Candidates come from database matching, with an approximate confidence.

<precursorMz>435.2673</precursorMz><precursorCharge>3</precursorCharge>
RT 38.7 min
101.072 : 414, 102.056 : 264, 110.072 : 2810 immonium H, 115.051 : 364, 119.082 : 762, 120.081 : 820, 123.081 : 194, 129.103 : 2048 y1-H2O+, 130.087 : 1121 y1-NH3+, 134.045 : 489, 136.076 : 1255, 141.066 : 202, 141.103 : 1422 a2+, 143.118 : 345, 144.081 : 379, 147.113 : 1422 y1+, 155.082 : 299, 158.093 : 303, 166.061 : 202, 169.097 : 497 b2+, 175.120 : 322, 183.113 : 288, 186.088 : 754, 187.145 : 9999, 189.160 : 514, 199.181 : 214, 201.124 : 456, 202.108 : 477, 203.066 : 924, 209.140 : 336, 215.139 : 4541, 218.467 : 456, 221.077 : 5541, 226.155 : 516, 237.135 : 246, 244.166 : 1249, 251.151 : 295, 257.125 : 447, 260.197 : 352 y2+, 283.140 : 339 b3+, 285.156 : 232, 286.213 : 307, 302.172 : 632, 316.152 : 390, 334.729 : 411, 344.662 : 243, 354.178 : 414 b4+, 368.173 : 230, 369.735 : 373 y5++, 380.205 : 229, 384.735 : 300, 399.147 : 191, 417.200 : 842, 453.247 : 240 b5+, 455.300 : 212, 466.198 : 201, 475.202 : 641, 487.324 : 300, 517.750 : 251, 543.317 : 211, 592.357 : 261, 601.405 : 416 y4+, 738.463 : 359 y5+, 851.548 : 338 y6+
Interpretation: PANAVLHK[+114.0429]VLK [95%]
Theoretical neutral mass: 1302.7772 Da; Matched intensity: 23%; Backbone bonds with an ion: 8 of 10; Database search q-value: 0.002; Protein match: Chromodomain-helicase-DNA-binding protein 4 (CHD4, Q14839); Location: 1845-1855; Species: Homo sapiens; Measured neutral mass: 1302.780 Da; Stretches of unproven order: P1-A2, K8-V9

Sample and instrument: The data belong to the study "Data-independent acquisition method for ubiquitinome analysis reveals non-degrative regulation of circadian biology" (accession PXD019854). Material from Homo sapiens was analysed. Protein cleavage by trypsin. Spectra from Q Exactive, fragmentation method HCD.